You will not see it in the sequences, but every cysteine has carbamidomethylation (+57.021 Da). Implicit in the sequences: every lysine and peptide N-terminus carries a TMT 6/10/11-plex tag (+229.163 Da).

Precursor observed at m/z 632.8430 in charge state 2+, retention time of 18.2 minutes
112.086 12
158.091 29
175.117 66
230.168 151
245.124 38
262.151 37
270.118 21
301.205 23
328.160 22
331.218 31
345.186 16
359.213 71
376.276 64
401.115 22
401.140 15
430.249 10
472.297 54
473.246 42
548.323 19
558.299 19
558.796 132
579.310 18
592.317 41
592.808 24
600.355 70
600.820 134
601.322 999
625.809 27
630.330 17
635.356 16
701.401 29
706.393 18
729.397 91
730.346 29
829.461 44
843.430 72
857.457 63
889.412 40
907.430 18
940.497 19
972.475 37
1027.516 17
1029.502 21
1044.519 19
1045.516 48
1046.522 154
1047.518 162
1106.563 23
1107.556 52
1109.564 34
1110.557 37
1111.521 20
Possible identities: {"AEEASGDK": 0.90}
Theoretical neutral mass: 1263.6712 Da; Error: +0.2 ppm; Intensity explained: 11%; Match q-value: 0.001
Annotated peaks:
y1 +K: 376.276
y3 +GD: 548.323
y4 +S: 635.356
y5 +A: 706.393
b1 +A: 301.205
b2 +E: 430.249
b4 +EA: 630.330
b7 +SGD: 889.412
y5-NH3++: 345.186
tag ion: 230.168

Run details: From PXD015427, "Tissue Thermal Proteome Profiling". This sample is of Rattus norvegicus origin. Digestion was done with trypsin. The fragmentation method was HCD, and the measurements were made on Q Exactive.